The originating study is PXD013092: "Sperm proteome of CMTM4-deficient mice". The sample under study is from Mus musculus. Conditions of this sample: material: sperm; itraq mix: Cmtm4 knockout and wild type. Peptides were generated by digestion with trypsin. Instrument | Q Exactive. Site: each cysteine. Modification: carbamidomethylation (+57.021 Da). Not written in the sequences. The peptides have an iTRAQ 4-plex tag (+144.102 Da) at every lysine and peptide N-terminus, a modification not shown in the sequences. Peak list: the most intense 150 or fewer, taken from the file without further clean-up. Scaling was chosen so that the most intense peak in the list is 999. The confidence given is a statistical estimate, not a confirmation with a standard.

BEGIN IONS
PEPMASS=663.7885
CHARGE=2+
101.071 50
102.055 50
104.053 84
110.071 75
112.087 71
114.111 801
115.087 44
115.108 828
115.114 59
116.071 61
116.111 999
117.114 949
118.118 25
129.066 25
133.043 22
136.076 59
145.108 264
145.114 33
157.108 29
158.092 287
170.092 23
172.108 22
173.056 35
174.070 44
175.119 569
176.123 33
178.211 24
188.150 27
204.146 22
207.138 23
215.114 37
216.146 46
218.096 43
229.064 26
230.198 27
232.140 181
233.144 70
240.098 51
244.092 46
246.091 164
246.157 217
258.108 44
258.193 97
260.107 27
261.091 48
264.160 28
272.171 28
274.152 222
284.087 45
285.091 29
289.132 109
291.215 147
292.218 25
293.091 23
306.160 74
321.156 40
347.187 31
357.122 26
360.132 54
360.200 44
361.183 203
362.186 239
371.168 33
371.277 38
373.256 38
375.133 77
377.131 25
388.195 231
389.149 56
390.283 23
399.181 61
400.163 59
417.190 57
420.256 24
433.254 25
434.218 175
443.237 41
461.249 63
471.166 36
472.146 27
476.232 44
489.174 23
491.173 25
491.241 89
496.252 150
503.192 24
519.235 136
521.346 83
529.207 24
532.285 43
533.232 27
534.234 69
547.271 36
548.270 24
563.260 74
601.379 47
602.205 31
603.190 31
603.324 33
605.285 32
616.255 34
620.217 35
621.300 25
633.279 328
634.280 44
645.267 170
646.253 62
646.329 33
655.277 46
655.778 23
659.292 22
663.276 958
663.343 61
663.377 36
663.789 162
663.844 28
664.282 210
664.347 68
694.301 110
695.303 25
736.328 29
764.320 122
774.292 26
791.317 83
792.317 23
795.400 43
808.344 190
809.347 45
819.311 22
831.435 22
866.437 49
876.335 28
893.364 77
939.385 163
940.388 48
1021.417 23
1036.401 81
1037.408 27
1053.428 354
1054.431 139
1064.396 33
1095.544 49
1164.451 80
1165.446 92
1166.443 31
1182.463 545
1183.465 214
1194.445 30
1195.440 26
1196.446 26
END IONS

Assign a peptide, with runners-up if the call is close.
ENMNMEQMR
P(correct): 0.99

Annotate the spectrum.
116.11	reporter
117.11	reporter
115.11	reporter
114.11	reporter
175.12	y1
1053.43	y8
633.28	b4
158.09	y1-NH3
145.11	whole tag
388.20	b2
274.15	b1
246.16	a1
808.34	y6
434.22	y3
246.09	int NM
939.39	y7
663.79	prec^2+
1054.43	y8 13C
519.24	b3
764.32	b5
694.30	y5
289.13	y2-NH3
491.24	a3
104.05	imm M
791.32	y6-NH3
1036.40	y8-NH3
893.36	b6
375.13	int NME
306.16	y2
563.26	y4
112.09	imm R-NH3
115.11	reporter
417.19	y3-NH3
389.15	int MEQ
360.13	int NMN
240.10	int EQ-H2O
102.06	imm E
101.07	imm Q
261.09	int ME
940.39	y7 13C
655.28	prec-NH3^2+
809.35	y6 13C
634.28	b4 13C
360.20	a2
258.11	int EQ
218.10	int NM-CO
616.26	b4-NH3
176.12	y1 13C
371.17	b2-NH3
605.29	a4
736.33	a5
157.11	y1-H2O
876.34	b6-NH3
260.11	int QM
1037.41	y8-NH3 13C
357.12	int NME-H2O
118.12	reporter 13C
491.17	int NMNM
377.13	int MNM
695.30	y5 13C
503.19	int NMEQ
792.32	y6-NH3 13C
655.78	prec-NH3^2+ 13C
1021.42	b7